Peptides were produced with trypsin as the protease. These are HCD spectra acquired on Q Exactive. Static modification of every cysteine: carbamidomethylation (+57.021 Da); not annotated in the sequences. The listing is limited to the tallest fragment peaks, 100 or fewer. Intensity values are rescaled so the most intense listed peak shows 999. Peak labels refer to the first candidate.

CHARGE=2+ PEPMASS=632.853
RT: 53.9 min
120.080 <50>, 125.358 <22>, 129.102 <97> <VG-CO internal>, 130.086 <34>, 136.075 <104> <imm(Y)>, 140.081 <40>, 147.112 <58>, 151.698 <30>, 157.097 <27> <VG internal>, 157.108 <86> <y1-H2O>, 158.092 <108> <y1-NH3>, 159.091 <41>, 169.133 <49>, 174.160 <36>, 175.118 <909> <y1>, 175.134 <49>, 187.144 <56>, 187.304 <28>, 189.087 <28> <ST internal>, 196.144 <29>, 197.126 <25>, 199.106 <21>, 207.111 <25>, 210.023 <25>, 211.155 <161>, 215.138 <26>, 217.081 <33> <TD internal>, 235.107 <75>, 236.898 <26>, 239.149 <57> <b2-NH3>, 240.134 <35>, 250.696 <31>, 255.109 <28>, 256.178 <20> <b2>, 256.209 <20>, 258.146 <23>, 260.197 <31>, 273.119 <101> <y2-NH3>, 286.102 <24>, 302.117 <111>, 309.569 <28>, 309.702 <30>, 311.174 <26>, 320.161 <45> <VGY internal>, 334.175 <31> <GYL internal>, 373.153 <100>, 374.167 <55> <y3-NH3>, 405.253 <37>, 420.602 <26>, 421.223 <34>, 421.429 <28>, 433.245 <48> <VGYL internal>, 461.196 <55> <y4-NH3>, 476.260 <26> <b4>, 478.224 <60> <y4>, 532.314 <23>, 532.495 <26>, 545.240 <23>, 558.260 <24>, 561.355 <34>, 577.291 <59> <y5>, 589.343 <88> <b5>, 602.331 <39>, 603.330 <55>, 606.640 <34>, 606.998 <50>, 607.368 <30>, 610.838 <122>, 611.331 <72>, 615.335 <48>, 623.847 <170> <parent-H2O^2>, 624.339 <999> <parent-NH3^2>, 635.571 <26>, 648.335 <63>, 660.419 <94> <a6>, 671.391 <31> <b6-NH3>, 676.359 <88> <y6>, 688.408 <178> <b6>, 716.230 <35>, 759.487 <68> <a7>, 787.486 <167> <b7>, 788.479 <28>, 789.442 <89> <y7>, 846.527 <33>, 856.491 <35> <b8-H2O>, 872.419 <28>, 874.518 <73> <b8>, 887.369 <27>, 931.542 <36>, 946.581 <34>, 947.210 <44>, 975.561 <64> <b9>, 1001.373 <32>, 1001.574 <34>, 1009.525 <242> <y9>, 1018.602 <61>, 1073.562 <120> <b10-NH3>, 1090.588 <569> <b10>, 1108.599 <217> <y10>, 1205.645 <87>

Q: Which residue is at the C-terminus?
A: Arginine, symbol R.

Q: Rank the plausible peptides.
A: RVGYLVVSTDR - 99%